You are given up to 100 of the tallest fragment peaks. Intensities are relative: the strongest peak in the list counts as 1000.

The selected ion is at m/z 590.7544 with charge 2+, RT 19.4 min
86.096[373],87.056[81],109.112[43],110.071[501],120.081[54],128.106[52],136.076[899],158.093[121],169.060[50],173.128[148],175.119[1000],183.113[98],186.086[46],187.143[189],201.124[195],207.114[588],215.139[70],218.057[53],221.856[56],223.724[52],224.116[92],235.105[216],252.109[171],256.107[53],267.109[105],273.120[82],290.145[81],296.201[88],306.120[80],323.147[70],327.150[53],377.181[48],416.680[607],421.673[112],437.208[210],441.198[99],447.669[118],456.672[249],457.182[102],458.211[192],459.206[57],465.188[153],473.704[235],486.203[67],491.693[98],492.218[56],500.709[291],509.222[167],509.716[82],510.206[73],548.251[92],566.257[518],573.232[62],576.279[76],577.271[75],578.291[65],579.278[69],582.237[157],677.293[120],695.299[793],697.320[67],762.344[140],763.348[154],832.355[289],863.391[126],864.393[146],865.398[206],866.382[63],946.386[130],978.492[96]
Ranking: {"YANHEEFDR": "99%"}
PTMs: none; Calculated mass: 1179.4945 Da; Cleavages seen: 8 of 8
Fragment annotation: immonium N (87.056); immonium H (110.071); immonium F (120.081); immonium Y (136.076); y1-17 (158.093); y1 (175.119); internal AN (186.086); a2 (207.114); b2 (235.105); internal NH (252.109); internal HE (267.109); y2-17 (273.120); y2 (290.145); internal ANH (323.147); y6^2 (416.680); y3 (437.208); a4 (458.211); y7-17^2 (465.188); y7^2 (473.704); b4 (486.203); y8-17^2 (500.709); y8^2 (509.222); y4-18 (548.251); y4 (566.257); precursor-17^2 (582.237); y5-18 (677.293); y5 (695.299); y6 (832.355); y7 (946.386)

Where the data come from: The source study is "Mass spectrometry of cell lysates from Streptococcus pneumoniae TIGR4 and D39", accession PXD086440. The study's record names Streptococcus pneumoniae TIGR4 and Streptococcus pneumoniae D39. Sample conditions: strain: D39; genotype: wild type; material: cell lysate; extract: size-exclusion fractions 4-5, >10 kDa, SDS-PAGE band. The enzyme used for digestion was trypsin. Instrument used: Q Exactive HF.